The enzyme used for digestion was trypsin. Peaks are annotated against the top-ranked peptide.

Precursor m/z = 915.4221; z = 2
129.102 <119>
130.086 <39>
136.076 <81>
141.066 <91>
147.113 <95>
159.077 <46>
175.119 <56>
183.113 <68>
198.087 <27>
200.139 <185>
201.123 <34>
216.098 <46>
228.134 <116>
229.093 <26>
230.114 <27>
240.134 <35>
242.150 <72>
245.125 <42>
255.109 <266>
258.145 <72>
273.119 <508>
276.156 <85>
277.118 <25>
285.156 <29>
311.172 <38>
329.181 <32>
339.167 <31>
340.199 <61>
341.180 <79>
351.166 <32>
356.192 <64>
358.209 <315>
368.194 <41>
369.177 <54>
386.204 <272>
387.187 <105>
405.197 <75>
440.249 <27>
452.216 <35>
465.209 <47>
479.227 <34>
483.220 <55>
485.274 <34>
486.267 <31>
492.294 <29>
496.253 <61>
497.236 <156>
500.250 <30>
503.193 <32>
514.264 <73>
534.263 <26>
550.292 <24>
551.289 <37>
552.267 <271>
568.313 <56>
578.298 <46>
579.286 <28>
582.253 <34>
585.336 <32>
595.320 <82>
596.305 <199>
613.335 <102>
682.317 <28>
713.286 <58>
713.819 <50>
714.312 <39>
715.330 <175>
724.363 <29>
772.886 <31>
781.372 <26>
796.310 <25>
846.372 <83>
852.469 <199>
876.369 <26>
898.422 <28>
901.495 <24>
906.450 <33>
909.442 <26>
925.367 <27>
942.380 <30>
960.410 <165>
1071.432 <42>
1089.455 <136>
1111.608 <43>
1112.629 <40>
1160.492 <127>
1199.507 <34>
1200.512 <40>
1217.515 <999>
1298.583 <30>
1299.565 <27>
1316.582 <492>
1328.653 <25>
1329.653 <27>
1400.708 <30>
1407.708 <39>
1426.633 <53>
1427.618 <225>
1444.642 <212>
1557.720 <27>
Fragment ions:
y1-18: 129.102
y1-17: 130.086
imm(Y): 136.076
b2-18: 141.066
y1: 147.113
b2: 159.077
int TN-18: 198.087
int NI-28: 200.139
int TN: 216.098
int NI: 228.134
int IQ: 242.150
a3: 245.125
b3-18: 255.109
y2-18: 258.145
b3: 273.119
y2: 276.156
int FE: 277.118
int QVG: 285.156
int TNI-18: 311.172
int TNI: 329.181
int NIQ: 356.192
a4: 358.209
b4-18: 368.194
b4-17: 369.177
b4: 386.204
y3-18: 387.187
y3: 405.197
a5: 486.267
b5-18: 496.253
b5-17: 497.236
b5: 514.264
y4: 552.267
a6: 585.336
b6-18: 595.320
b6-17: 596.305
b6: 613.335
y12-18^2: 713.819
y12-17^2: 714.312
y5: 715.330
b8-17: 724.363
y6: 846.372
y7: 960.410
y8: 1089.455
y9: 1160.492
y10-18: 1199.507
y10-18 M+1: 1200.512
y10: 1217.515
y11-18: 1298.583
y11-17: 1299.565
y11: 1316.582
y12-18: 1426.633
y12-17: 1427.618
y12: 1444.642
y13: 1557.720
Top candidate: GTNIQVGAENMYFEEK
Confidence: 99%
Formula: C79H120N20O28S; Calculated mass: 1828.8302 Da; Bond coverage: 14 of 15; Precursor neutral mass: 1828.830 Da; Residues whose order the peaks leave open: G1-T2